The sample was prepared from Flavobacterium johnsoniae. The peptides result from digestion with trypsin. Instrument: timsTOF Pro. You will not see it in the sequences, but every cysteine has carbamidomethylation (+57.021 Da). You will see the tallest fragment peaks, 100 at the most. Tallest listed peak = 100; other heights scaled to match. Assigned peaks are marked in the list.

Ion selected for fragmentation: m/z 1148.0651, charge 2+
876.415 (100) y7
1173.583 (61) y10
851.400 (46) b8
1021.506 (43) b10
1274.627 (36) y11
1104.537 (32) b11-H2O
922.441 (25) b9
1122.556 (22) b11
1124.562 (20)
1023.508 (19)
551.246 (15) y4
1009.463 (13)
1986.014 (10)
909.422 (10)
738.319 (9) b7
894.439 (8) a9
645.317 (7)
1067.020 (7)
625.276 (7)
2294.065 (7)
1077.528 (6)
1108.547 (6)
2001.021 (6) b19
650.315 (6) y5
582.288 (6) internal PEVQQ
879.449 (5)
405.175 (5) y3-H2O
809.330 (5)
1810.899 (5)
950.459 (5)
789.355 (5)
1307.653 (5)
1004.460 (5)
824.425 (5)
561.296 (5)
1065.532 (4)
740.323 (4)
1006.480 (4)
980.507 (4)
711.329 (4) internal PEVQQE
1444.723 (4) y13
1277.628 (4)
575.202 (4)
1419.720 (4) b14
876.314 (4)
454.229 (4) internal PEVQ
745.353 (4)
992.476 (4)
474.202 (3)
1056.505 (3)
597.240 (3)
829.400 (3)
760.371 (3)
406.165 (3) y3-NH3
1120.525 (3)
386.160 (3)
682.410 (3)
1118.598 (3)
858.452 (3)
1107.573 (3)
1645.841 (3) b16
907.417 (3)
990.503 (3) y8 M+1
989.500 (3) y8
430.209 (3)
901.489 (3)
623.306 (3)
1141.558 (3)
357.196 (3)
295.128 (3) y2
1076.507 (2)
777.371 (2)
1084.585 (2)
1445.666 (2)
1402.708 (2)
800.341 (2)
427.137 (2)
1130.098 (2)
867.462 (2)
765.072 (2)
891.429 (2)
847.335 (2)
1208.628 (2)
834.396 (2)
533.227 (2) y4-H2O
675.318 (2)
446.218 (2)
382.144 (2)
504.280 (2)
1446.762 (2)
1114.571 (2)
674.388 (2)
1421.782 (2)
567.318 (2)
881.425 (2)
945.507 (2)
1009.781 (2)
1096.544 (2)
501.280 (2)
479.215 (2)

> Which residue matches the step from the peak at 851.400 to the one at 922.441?
A difference of 71.041 is observed; it matches alanine (A), residue mass 71.037.

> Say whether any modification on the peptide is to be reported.
No, none.

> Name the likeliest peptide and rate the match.
YITDMGGIAVTPSIPEVQQEF, 99%

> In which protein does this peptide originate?
Ferritin (SAMN05444388_109126, A0A1M5S586), residues 69 to 89.

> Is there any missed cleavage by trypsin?
Zero missed sites.

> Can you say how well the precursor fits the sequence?
Using the theoretical m/z of 1148.0643, one obtains an error of +0.7 ppm.